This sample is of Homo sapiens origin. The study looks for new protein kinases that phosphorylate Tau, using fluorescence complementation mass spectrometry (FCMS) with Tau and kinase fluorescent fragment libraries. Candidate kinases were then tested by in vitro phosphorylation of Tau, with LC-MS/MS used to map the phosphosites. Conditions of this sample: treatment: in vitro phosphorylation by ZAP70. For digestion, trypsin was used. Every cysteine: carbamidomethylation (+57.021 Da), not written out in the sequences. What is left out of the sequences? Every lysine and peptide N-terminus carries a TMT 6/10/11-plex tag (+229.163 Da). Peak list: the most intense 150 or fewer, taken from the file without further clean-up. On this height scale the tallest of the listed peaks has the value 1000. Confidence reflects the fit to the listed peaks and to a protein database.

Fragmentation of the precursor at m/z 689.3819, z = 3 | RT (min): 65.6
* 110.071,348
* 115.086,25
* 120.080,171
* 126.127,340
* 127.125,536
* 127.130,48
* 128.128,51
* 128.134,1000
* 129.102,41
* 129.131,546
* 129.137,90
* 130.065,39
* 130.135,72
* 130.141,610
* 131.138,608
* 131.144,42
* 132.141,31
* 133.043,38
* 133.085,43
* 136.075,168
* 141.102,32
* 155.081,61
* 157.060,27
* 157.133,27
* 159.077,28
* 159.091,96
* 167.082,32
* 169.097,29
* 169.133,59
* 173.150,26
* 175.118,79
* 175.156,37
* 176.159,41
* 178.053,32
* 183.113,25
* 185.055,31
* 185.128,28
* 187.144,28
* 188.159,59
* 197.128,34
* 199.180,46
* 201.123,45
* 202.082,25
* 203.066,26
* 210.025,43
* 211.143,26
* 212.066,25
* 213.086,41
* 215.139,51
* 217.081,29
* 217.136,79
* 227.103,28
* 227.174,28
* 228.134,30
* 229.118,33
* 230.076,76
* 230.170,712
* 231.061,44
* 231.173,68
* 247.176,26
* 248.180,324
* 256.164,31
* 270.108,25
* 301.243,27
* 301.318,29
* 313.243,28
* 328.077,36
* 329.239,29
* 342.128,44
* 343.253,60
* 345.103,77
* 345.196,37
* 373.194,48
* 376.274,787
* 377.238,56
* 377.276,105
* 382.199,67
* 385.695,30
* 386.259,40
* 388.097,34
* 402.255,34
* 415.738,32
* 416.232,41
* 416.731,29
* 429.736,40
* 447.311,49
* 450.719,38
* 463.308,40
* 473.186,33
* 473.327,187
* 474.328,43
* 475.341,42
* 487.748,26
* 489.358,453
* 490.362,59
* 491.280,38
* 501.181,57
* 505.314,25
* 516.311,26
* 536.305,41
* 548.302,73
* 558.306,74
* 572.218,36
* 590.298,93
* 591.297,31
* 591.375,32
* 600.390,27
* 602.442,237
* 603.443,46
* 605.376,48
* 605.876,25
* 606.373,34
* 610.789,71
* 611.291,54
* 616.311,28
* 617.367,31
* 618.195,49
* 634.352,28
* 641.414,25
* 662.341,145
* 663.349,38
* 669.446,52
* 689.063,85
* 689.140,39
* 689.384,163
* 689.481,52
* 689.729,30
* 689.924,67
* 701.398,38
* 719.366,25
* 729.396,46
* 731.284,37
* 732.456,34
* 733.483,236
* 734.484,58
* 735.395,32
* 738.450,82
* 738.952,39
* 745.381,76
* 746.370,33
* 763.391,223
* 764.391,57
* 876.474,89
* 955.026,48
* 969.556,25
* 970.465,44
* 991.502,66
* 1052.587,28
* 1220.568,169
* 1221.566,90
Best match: FNGNTLDNDIMLIK
Estimated confidence: 99%
Molecular formula: C86[13C]8H154N20[15N]2O27S | Mass error: -2.2 ppm | Cleavages seen: 12 of 13 | Precursor neutral mass: 2065.124 Da | Specificity: one end was not made by the enzyme | Stretches of unproven order: N8-D9
Annotation: imm. F (120.08) | tag reporter (126.13) | tag reporter (127.13) | tag reporter (127.13) | tag reporter (128.13) | tag reporter (128.13) | tag reporter (129.13) | tag reporter (129.14) | tag reporter (130.14) | tag reporter (130.14) | tag reporter (131.14) | tag reporter (131.14) | tag reporter isotope (132.14) | whole tag (230.17) | whole tag isotope (231.17) | DND internal (345.10) | y1 (376.27) | b1 (377.24) | y1 isotope (377.28) | y2 (489.36) | y2 isotope (490.36) | b2 (491.28) | b3 (548.30) | y3 (602.44) | y3 isotope (603.44) | a4 (634.35) | b4 (662.34) | b4 isotope (663.35) | precursor+++ (689.38) | y4 (733.48) | y4 isotope (734.48) | a5 (735.40) | b5-H2O (745.38) | b5-NH3 (746.37) | b5 (763.39) | b5 isotope (764.39) | b6 (876.47) | b7 (991.50) | b9 (1220.57) | b9 isotope (1221.57)